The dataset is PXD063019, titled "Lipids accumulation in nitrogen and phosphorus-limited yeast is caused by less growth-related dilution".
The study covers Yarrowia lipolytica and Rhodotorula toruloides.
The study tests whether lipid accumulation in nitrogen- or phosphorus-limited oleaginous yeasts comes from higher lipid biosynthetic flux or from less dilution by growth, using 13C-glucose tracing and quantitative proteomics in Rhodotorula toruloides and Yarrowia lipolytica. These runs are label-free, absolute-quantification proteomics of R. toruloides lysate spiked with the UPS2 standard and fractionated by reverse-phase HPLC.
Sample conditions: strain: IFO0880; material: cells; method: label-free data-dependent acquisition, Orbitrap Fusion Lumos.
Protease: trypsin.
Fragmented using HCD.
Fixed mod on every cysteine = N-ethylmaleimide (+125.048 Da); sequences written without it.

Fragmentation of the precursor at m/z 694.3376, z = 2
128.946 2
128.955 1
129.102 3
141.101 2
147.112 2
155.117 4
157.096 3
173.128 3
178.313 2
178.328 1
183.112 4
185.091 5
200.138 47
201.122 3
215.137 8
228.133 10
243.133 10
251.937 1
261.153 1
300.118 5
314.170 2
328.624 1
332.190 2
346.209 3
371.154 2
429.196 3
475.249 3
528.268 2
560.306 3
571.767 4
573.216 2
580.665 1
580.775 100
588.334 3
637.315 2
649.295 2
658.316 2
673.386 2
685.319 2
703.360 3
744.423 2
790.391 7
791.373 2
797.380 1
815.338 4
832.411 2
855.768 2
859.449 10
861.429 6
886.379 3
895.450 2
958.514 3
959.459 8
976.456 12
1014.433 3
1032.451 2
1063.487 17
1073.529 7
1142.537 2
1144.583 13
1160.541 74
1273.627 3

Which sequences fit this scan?
  NIPSDASDLEAQK, probability 0.99

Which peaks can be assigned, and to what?
129.102 → y1-H2O
147.112 → y1
157.096 → internal PS-CO
185.091 → internal PS
200.138 → a2
228.133 → b2
300.118 → internal PSD
346.209 → y3
371.154 → internal PSDA
475.249 → y4
571.767 → y11-H2O++
573.216 → internal PSDASD
580.775 → y11++
588.334 → y5
637.315 → y12++
685.319 → b7
703.360 → y6
790.391 → y7
861.429 → y8
976.456 → y9
1063.487 → y10
1142.537 → y11-H2O
1160.541 → y11
1273.627 → y12
Likely co-fragmented peptide: LEADVDALEVANK (2+, m/z 693.86): b2 243.133, y2 261.153, b3 314.170, y3 332.190, b4 429.196, b5 528.268, y5 560.306, y6 673.386, y7 744.423, y8 859.449, y9 958.514, y11 1144.583